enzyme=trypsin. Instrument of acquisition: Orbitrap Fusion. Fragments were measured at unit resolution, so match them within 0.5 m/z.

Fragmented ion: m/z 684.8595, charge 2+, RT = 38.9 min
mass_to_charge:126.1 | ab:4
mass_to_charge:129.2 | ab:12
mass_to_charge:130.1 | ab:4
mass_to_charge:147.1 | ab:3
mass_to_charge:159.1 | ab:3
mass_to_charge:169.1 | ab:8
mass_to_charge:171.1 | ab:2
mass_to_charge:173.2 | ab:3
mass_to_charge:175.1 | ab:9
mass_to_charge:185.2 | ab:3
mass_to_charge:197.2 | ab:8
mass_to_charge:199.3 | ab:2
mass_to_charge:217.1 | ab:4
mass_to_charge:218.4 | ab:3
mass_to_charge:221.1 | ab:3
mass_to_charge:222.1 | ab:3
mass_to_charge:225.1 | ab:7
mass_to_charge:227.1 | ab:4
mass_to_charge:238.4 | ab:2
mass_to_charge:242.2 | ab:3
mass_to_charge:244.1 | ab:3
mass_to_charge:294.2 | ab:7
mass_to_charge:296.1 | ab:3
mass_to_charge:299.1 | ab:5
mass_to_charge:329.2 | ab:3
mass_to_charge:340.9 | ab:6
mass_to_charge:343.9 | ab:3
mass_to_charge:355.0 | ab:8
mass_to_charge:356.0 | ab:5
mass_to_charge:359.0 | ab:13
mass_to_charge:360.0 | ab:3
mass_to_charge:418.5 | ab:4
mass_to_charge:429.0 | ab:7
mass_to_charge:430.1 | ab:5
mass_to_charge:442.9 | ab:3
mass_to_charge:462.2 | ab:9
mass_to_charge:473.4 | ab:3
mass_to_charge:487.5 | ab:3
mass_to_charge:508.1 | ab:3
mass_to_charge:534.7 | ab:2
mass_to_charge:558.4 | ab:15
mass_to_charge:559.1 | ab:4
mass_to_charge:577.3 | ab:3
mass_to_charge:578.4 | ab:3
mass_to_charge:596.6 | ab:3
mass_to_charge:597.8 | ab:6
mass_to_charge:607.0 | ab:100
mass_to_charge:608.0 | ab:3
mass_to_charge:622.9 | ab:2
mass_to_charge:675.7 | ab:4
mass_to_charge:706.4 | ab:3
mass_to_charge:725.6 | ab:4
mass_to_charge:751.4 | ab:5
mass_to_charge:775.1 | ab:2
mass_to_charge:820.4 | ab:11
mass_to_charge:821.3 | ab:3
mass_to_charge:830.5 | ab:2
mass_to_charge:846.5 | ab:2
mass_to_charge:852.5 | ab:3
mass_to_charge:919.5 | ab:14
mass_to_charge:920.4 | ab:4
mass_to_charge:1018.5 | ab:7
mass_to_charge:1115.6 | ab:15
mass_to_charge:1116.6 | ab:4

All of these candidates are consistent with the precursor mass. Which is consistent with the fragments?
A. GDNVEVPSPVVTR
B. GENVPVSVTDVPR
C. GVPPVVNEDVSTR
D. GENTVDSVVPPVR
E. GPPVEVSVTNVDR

C = GVPPVVNEDVSTR.

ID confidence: 99%
Fragment matches:
m/z 607.0: y11^2+
m/z 1115.6: y10
m/z 558.4: y10^2+
m/z 919.5: y8
m/z 129.2: a2
m/z 820.4: y7
m/z 462.2: y4
m/z 175.1: y1
m/z 1018.5: y9
m/z 920.4: y8 isotope
m/z 1116.6: y10 isotope
m/z 821.3: y7 isotope
m/z 706.4: y6
m/z 577.3: y5